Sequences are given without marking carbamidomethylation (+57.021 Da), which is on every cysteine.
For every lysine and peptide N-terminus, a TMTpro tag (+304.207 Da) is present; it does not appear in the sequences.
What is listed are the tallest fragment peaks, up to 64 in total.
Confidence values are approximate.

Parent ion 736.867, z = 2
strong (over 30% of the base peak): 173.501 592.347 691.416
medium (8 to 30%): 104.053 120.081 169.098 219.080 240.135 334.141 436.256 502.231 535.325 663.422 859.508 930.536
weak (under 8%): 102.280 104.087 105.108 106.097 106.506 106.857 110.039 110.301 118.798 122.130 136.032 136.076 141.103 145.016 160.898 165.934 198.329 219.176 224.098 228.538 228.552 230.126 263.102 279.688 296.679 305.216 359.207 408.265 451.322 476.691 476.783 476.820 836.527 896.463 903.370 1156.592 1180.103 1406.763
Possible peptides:
- MVGVPAAFDMM [98%]
Molecular formula: C59[13C]7H106N12[15N]2O17S3; Matched intensity: 54%; Species: Mus musculus; Termini: one end was not made by the enzyme
Peak annotations:
* 691.416 = b_4
* 592.347 = b_3
* 663.422 = a_4
* 502.231 = int PAAFD
* 240.135 = int PAA
* 436.256 = b_1
* 120.081 = Imm-F
* 104.053 = Imm-M
* 535.325 = b_2
* 859.508 = b_6
* 930.536 = b_7
* 334.141 = int AFD
* 305.216 = cleaved tag
* 408.265 = a_1

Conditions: The sample was obtained from Mus musculus. Cleavage enzyme: trypsin. Spectra from Orbitrap Fusion, fragmentation method HCD.